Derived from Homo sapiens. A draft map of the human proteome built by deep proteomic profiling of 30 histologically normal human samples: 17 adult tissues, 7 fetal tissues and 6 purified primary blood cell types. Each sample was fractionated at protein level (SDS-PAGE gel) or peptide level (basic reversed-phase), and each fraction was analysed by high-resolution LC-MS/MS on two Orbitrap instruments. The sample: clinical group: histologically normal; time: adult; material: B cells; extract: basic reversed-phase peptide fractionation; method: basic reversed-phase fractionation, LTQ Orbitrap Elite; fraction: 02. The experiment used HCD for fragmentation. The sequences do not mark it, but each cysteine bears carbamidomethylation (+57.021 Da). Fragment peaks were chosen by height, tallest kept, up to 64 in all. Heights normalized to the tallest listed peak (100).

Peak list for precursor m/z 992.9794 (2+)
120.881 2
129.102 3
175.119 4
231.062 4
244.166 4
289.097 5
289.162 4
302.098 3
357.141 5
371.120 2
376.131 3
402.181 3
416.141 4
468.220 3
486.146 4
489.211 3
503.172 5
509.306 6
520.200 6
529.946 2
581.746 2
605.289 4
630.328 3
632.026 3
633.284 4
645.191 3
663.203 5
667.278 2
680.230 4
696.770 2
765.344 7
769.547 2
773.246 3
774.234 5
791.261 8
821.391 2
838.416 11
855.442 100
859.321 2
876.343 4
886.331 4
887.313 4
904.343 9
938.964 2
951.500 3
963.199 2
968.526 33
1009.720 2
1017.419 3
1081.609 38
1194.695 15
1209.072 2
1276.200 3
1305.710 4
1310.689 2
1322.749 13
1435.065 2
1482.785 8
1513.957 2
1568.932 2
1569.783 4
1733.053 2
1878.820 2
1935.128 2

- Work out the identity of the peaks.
  y1 +R 175.119
y2 +N 289.162
y5 +NQV 630.328
y7 +PQ 855.442
y8 +I 968.526
y9 +I 1081.609
y10 +I 1194.695
y11 +Q 1322.749
y12 +C 1482.785
b2 +N(+0.98)D 231.062
b3 +A 302.098
b4 +N 416.141
b5 +S 503.172
b6 +C 663.203
b7 +Q 791.261
b8 +I 904.343
y7-NH3 838.416
y8-NH3 951.500
b5-NH3 486.146
b6-H2O 645.191
b7-H2O 773.246
b7-NH3 774.234
b8-H2O 886.331
b8-NH3 887.313
CQ internal 289.097
SCQ internal 376.131
CQI internal 402.181
PQNQ internal 468.220
SCQI internal 489.211

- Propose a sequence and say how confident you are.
  N(+0.98)DANSCQIIIPQNQVNR, probability 99%

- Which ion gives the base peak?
  At m/z 855.442 the ion is y7, which denotes the last 7 residues (PQNQVNR), charge 1+.

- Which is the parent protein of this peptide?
  Rab GDP dissociation inhibitor alpha (GDI1, P31150), residues 312 to 328; number of other genes with the same peptide: 1.

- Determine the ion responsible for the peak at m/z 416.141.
  m/z: 416.141 | Ion: b4 | Description: the first 4 residues (NDAN), charge 1+